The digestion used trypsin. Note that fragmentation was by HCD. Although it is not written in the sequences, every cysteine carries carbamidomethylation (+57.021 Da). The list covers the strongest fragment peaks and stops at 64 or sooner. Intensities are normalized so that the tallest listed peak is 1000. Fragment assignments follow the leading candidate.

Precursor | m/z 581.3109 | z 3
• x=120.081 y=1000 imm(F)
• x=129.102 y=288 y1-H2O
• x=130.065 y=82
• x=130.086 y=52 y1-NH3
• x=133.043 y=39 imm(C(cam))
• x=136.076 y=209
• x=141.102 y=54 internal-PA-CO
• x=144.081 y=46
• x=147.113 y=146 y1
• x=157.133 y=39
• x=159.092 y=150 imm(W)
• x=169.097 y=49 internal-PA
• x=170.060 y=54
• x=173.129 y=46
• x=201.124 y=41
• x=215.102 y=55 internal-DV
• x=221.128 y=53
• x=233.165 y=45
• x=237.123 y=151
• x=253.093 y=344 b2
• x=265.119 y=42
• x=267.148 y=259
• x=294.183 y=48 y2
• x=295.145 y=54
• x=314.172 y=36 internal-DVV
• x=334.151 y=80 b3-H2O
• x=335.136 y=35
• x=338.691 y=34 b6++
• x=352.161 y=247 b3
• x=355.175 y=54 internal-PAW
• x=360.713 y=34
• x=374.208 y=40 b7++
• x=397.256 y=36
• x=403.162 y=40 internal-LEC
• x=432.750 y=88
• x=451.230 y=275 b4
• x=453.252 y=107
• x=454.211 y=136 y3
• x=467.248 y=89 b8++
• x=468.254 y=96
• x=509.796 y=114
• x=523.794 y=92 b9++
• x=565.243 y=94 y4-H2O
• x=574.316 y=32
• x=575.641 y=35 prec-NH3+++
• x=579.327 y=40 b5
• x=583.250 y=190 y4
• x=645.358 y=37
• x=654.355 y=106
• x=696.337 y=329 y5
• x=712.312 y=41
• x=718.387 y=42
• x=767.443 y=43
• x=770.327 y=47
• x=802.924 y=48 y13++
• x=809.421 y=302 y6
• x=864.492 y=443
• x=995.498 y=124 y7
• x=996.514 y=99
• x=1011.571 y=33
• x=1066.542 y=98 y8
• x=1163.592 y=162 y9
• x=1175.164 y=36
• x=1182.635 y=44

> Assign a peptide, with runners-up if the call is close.
HDVVKPAWLLECFK, near certain, 99%

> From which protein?
DNA ligase 4 (LIG4, P49917), residues 718 to 731.